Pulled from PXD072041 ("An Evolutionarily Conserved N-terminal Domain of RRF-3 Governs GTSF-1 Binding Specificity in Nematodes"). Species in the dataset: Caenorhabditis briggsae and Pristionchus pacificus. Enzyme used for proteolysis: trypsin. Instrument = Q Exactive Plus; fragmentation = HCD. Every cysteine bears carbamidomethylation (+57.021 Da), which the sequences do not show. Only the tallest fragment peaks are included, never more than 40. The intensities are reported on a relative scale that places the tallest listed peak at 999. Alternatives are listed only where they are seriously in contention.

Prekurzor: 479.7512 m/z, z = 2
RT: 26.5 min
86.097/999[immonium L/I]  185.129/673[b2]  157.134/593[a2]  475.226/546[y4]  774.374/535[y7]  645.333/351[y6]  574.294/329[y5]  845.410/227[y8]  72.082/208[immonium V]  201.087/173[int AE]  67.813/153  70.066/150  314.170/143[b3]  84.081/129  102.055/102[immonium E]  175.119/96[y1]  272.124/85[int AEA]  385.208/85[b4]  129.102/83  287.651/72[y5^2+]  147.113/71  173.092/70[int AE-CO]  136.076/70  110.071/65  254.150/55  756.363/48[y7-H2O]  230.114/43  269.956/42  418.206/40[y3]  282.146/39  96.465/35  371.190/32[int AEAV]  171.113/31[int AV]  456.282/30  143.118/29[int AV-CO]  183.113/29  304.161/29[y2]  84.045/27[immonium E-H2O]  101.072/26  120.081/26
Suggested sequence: LAEAVGNER [very high, 99%]
PTMs: none
Molecular formula: C39H67N13O15
Precursor error: -0.1 ppm
Matched intensity: 84%
Bond coverage: 8 of 8
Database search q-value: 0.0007
Protein match: Amine oxidase (WBGene00280361, A0A2A6C1R2)
Position in protein: 232-240
Taxon: Pristionchus pacificus
Residues the ladder does not order: none